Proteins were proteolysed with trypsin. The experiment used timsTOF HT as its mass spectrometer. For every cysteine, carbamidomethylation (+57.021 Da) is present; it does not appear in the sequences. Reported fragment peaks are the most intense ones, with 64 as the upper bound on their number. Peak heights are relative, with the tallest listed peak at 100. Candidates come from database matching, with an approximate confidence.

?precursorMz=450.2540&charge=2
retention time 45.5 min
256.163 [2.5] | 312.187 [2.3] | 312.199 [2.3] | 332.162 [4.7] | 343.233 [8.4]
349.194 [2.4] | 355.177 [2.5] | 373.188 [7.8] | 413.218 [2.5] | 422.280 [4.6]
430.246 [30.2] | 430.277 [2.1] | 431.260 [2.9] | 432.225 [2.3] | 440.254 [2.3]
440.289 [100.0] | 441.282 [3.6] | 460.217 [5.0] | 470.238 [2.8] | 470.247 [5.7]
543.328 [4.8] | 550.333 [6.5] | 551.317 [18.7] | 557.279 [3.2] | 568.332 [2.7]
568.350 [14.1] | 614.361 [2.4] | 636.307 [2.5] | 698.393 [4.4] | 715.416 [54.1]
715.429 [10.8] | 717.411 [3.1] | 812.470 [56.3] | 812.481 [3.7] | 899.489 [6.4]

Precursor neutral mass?
A neutral mass of 898.493 Da follows from (m/z − 1.00728) × 2.

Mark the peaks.
343.23 -> y3 +PVK, 440.29 -> y4 +P, 568.35 -> y5 +Q, 715.42 -> y6 +F, 812.47 -> y7 +P, 332.16 -> b3 +SPF, 460.22 -> b4 +Q, 557.28 -> b5 +P, 422.28 -> y4-H2O, 551.32 -> y5-NH3, 698.39 -> y6-NH3, 636.31 -> b6-H2O, 432.23 -> a4, 373.19 -> internal PFQ, 470.24 -> internal PFQP

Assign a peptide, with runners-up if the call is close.
1. SPFQPPVK - almost certain

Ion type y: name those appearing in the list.
y3, y4, y5, y6 and y7.